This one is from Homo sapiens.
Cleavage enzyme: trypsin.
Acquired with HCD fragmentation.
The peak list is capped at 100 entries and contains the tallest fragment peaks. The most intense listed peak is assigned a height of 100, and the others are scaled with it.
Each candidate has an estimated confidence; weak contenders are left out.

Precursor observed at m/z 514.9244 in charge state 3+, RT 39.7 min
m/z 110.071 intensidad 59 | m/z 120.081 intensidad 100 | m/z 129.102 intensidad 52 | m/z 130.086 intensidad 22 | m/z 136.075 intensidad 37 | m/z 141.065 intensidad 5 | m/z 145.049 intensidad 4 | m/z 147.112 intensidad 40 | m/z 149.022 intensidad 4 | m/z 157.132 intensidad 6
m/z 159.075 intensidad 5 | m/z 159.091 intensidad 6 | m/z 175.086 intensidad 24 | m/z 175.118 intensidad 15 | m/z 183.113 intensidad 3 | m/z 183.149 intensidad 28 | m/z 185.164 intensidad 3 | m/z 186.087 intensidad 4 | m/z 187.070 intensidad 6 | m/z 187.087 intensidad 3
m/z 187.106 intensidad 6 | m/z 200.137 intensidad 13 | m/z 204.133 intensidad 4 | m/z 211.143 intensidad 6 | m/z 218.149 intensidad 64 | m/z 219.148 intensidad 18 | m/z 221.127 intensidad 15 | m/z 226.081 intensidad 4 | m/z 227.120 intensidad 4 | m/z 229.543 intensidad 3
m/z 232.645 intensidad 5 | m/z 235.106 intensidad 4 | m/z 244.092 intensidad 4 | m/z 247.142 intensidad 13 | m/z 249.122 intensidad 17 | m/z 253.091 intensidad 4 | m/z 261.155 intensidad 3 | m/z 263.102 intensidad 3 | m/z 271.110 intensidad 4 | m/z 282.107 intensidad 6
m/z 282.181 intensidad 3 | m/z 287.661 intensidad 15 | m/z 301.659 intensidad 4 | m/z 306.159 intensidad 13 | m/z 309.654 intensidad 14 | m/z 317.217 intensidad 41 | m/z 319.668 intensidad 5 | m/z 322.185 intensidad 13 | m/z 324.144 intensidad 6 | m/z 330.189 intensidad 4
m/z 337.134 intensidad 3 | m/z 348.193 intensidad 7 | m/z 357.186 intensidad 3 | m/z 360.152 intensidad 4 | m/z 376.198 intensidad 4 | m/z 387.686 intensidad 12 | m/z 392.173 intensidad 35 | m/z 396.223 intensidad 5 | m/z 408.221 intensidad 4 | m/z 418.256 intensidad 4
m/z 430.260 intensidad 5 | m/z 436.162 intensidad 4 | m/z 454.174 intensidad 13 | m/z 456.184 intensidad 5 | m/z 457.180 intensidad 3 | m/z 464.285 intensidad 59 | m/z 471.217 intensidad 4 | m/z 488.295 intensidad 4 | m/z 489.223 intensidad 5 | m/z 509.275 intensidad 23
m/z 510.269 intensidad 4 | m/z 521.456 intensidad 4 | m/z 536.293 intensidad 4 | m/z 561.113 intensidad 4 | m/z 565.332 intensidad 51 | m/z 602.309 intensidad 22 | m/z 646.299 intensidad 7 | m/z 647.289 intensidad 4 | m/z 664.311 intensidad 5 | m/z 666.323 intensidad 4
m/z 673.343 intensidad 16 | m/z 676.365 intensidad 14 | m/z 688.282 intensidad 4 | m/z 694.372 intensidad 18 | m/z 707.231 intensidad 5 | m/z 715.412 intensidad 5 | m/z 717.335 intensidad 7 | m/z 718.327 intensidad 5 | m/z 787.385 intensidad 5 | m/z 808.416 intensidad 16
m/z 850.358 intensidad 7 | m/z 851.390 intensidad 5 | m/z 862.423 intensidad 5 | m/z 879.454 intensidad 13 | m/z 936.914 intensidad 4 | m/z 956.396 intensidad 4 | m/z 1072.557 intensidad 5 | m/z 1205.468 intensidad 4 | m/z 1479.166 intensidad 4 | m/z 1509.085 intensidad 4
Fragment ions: 110.07 -> immonium H; 120.08 -> immonium F; 129.10 -> y1-H2O; 130.09 -> y1-NH3; 147.11 -> y1; 183.15 -> int(PL-CO); 186.09 -> int(AN); 200.14 -> y2-H2O; 211.14 -> int(PL); 218.15 -> y2; 219.15 -> int(FV-CO); 221.13 -> int(TF-CO); 226.08 -> int(NE-H2O); 232.65 -> y4++; 244.09 -> int(NE); 247.14 -> int(FV); 249.12 -> int(TF); 282.18 -> int(PLA); 317.22 -> y3; 348.19 -> int(TFV); 396.22 -> int(PLAN); 464.29 -> y4; 536.29 -> y10-H2O++; 565.33 -> y5; 676.37 -> y6-H2O; 694.37 -> y6; 808.42 -> y7; 862.42 -> y8-NH3; 879.45 -> y8; 1072.56 -> y10-NH3
Candidate: [Carbamyl]-C[Carbamidomethyl]LHPLANETFVAK 90%
Calculated monoisotopic mass: 1541.7660 Da | Intensity explained: 58%